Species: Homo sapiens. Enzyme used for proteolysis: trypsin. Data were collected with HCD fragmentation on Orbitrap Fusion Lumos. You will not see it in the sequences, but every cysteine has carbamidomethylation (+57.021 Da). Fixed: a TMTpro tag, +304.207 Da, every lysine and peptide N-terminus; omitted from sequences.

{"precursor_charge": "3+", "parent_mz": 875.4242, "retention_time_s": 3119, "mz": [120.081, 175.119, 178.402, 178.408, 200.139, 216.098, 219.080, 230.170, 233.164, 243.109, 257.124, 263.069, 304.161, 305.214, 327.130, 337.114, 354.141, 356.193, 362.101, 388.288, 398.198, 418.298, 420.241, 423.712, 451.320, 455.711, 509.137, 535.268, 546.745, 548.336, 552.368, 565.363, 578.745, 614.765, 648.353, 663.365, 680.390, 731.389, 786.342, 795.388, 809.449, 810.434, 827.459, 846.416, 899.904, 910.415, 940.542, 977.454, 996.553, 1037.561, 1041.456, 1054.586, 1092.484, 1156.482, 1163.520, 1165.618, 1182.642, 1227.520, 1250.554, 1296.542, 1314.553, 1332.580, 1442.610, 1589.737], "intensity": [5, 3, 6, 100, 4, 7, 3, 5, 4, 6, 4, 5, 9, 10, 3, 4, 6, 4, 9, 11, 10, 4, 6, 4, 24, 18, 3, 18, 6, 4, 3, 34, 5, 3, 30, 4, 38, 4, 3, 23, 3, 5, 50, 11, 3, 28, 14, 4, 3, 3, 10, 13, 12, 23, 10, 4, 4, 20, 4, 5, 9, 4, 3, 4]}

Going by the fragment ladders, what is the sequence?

At charge 3+, a precursor m/z of 875.4242 gives a neutral mass of 2623.251 Da.

Reading from the C-terminal end, the y series starts at water plus a proton (19.018):
y1 451.320: +432.302 = K(+304.21)
y2 565.363: +114.043 = N
y3 680.390: +115.027 = D
y4 827.459: +147.069 = F
y5 940.542: +113.083 = L/I
y6 1054.586: +114.044 = N
y7 1182.642: +128.056 = Q
Remainder from the last y ion to MH+: 1441.62 = an unresolved gap

Reading from the N-terminal end, the b series starts at a proton (1.007):
b1 420.241: +419.234 = D with the terminal +304.21
b2 535.268: +115.027 = D
b3 648.353: +113.085 = L/I
b4 795.388: +147.035 = M(+15.99)
b5 910.415: +115.027 = D
b6 1041.456: +131.041 = M
b7 1156.482: +115.026 = D
b8 1227.520: +71.038 = A
b9 1314.553: +87.033 = S
b10 1442.610: +128.057 = Q

The peptide matched here is DDLM[+15.9949]DMDASQQNLFDNK; its mass is calculated as 2623.239 Da. Telling L from I takes more than these masses.

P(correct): 99%
Annotation:
  827.459 y4
  680.390 y3
  565.363 y2
  648.353 b3
  910.415 b5
  451.320 y1
  795.388 b4
  1156.482 b7
  1227.520 b8
  535.268 b2
  940.542 y5
  1054.586 y6
  1092.484 b7-CH4SO
  846.416 b5-CH4SO
  1041.456 b6
  305.214 tag ion
  1163.520 b8-CH4SO
  362.101 int. DMD
  1314.553 b9
  216.098 int. SQ
  420.241 b1
  243.109 int. QN
  120.081 immonium F
  1296.542 b9-H2O
  263.069 int. M[+15.9949]D
  810.434 y4-NH3
  663.365 y3-NH3
  731.389 b4-CH4SO
  1165.618 y7-NH3
  356.193 int. QNL
  548.336 y2-NH3
  1250.554 b9-CH4SO
  1182.642 y7
  977.454 b6-CH4SO
  257.124 int. QQ
  1442.610 b10
  1037.561 y6-NH3
  509.137 int. M[+15.9949]DMD
  809.449 y4-H2O